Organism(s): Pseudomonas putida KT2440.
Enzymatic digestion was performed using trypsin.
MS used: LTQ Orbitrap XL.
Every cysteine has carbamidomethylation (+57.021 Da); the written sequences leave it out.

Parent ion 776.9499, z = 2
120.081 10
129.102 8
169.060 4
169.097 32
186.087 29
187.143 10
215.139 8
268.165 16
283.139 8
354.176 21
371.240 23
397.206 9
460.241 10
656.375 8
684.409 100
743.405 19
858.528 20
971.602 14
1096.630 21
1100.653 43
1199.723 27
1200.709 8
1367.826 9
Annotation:
858.528	y7+
971.602	y8+
1100.653	y9+
1199.723	y10+
684.409	y12++
186.087	b2+
283.139	b3+
354.176	b4+
129.102	y1-H2O+
169.060	b2-NH3+
169.097	int. PA
268.165	int. PAV
397.206	int. PAVE
Putative IDs: {"ANPAVEIIDLLKEK": "very likely, 90%"}
Mods: none
Formula: C70H121N17O22
Share of listed intensity explained: 73%
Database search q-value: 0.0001
Taxon: Pseudomonas putida